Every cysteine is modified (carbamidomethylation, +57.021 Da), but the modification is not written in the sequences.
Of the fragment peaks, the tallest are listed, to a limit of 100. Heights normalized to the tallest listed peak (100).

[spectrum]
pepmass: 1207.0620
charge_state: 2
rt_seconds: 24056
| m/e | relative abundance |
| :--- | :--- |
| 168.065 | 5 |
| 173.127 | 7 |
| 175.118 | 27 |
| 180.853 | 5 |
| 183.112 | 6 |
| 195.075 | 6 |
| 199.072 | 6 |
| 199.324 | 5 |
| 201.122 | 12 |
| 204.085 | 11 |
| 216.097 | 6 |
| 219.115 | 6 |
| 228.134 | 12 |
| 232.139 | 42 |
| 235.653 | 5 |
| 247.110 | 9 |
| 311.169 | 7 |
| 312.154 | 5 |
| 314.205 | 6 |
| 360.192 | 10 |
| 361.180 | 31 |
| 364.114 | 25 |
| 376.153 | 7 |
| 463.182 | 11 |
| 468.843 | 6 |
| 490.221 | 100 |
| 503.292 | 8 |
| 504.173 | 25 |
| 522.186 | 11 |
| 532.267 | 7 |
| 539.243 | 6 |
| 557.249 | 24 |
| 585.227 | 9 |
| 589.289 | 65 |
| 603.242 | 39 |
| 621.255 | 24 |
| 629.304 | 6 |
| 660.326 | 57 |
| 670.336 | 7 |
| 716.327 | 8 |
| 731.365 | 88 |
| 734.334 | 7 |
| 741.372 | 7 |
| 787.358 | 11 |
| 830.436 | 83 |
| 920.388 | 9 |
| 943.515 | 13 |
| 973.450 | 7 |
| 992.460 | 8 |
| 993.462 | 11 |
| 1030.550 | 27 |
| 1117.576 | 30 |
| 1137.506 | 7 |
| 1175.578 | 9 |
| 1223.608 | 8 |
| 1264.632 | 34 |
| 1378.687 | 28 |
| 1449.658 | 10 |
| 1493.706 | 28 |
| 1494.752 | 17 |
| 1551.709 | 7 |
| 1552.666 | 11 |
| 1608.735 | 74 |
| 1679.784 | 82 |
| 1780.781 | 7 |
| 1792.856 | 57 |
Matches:
1. SGTEM(ox)VLADDNFSSIVAAVEEGR (confidence 0.99)
Formula: C100H161N27O40S
Calculated monoisotopic mass: 2412.1115 Da
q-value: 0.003
From protein: Calcium-transporting ATPase (TRIADDRAFT_28963, B3S4L8)
Observed mass: 2412.109 Da
Specificity: one end was not made by the enzyme
Explained peaks:
175.118	y1 +R
232.139	y2 +G
361.180	y3 +E
490.221	y4 +E
589.289	y5 +V
660.326	y6 +A
731.365	y7 +A
830.436	y8 +V
943.515	y9 +I
1030.550	y10 +S
1117.576	y11 +S
1264.632	y12 +F
1378.687	y13 +N
1493.706	y14 +D
1608.735	y15 +D
1679.784	y16 +A
1792.856	y17 +L
522.186	b5
621.255	b6 +V
734.334	b7 +L
920.388	b9 +AD
504.173	b5-H2O
557.249	b6-CH4SO
603.242	b6-H2O
670.336	b7-CH4SO
716.327	b7-H2O
741.372	b8-CH4SO
787.358	b8-H2O
173.127	internal SI-CO
183.112	internal SI-H2O
201.122	internal SI
219.115	internal M(ox)V-CO
247.110	internal M(ox)V
360.192	internal M(ox)VL
376.153	internal EM(ox)V

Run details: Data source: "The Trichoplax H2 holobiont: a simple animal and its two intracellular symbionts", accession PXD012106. Sample species: Trichoplax sp. H2. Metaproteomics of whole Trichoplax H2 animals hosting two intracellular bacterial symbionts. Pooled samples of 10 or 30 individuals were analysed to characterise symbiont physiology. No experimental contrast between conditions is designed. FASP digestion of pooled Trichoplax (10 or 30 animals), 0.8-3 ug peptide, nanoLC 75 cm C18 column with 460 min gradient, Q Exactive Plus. The sample: material: whole animals. For digestion, trypsin was used. Ion dissociation was performed by HCD.